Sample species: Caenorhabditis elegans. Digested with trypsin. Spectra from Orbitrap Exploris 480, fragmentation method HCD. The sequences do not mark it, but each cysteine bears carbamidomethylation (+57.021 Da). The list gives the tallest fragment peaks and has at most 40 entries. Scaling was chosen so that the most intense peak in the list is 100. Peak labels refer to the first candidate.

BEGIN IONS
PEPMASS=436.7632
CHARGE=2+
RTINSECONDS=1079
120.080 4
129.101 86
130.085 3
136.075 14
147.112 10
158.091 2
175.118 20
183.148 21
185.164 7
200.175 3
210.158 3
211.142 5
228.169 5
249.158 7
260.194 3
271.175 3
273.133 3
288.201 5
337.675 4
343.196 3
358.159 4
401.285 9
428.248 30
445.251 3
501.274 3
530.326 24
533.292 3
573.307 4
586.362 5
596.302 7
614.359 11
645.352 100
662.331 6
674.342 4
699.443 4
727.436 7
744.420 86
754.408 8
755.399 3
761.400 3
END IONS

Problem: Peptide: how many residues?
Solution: The peptide has 7 residues.

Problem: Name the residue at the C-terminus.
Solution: Arginine, written R.

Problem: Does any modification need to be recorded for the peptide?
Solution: No, none to report.

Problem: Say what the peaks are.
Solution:
- y1 +R, 175.118
- y2 +I, 288.201
- y3 +L, 401.285
- y4 +E, 530.326
- y5 +D, 645.352
- y6 +V, 744.420
- b2 +KV, 228.169
- b3 +D, 343.196
- y1-NH3, 158.091
- y2-NH3, 271.175
- b2-H2O, 210.158
- b2-NH3, 211.142
- a2, 200.175
- parent-NH3(2+), 428.248
- int(DEL), 358.159

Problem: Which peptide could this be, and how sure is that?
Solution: KVDELIR [firm]

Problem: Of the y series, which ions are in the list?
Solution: y1, y2, y3, y4, y5 and y6.

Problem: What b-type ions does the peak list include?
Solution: b2 and b3.

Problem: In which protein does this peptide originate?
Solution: Mitotic chromosome and X-chromosome-associated protein mix-1 (mix-1, Q09591), residues 1041 to 1047.

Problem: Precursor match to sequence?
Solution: The calculated value is m/z 436.7636, and the resulting error is -1.0 ppm.